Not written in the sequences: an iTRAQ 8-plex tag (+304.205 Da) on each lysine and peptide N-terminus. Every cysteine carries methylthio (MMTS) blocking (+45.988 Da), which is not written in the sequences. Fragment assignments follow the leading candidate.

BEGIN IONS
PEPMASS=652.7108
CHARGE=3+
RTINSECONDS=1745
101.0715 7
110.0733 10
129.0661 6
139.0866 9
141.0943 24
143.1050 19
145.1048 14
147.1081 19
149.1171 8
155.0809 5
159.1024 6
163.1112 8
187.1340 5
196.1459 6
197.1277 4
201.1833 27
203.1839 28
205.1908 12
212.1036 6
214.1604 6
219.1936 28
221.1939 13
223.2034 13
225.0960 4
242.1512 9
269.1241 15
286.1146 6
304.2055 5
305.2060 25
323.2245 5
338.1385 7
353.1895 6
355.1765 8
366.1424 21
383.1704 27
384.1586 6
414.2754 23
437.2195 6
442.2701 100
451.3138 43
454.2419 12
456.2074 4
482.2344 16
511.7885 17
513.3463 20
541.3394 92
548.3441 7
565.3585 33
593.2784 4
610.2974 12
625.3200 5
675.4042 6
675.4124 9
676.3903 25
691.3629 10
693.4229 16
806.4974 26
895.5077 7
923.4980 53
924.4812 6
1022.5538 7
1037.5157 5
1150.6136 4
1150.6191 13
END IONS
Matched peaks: 451.3138 -> y1 +K, 565.3585 -> y2 +N, 693.4229 -> y3 +Q, 806.4974 -> y4 +I, 442.2701 -> b1 +H, 541.3394 -> b2 +V, 923.4980 -> b7, 1022.5538 -> b8 +V, 511.7885 -> b8 2+, 1150.6191 -> b9 +Q, 548.3441 -> y2-NH3, 675.4042 -> y3-H2O, 676.3903 -> y3-NH3, 414.2754 -> a1, 513.3463 -> a2, 895.5077 -> a7, 155.0809 -> int PG, 197.1277 -> int VP, 212.1036 -> int PGG, 242.1512 -> int QI, 269.1241 -> int PGGG, 286.1146 -> int GGGN, 482.2344 -> int PGGGNV, 101.0715 -> Q immonium, 110.0733 -> H immonium
Candidate sequences:
#1 HVPGGGNVQIQNK - 99%
PTMs: only the fixed ones
Molecular formula: C71[13C]14H142N26[15N]2O24
Theoretical neutral mass: 1955.1162 Da
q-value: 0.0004
Protein: Microtubule-associated protein 4 (MAP4, P27816)
Precursor neutral mass: 1955.111 Da
Stretches of unproven order: P3-N7

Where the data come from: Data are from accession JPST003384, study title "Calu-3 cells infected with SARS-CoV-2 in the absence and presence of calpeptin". Sample origin: Homo sapiens. The sample: strain: Calu-3; material: cells. The protein sample was treated with trypsin for digestion. Recorded on TripleTOF 5600.